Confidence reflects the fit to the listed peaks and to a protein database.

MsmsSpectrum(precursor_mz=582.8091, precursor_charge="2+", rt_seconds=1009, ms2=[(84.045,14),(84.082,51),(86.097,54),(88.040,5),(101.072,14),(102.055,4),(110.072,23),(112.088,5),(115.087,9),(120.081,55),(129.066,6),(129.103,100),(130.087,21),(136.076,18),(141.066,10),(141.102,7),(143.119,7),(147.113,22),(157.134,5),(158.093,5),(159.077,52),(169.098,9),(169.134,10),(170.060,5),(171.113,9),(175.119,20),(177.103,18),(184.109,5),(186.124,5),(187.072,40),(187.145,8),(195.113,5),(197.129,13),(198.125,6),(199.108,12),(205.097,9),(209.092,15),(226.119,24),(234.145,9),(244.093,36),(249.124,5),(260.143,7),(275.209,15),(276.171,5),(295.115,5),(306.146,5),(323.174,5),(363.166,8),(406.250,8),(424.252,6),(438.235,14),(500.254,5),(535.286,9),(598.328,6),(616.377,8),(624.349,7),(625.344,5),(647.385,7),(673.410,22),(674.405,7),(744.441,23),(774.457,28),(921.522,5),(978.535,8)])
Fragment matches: 84.082 imm. K-NH3; 86.097 imm. L/I; 88.040 a_1; 120.081 imm. F; 129.103 y_1-H2O; 130.087 y_1-NH3; 147.113 y_1; 159.077 a_2; 187.072 b_2; 244.093 b_3; 275.209 y_2; 306.146 int(GFT); 363.166 int(GFTG); 406.250 y_3; 673.410 y_6; 774.457 y_7; 921.522 y_8
Putative IDs:
  DAGFTGPLMKK, almost certain, 99%
Modifications: none; Molecular formula: C52H85N13O15S; Mass error: +2.4 ppm; Neutral mass: 1163.604 Da; Order not shown by the fragments: D1-A2, G6-L8
Probable second peptide in the scan: TPAPAPPPSSVPPQFKK, charge 3, m/z 582.66; its peaks: 199.108 b_2; 438.235 b_5; 535.286 b_6; 647.385 y_5; 744.441 y_6

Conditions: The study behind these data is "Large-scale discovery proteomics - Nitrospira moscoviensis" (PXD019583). Sample origin: Nitrospira moscoviensis. Sample details: strain: M-1; genome: NZ_CP011801.1; material: cells; medium: NOB mineral salts medium with nitrite; setting: membrane bioreactor, steady state; extract: membrane protein fraction (DDM solubilised). The protease here was trypsin. For these measurements the instrument was Q Exactive.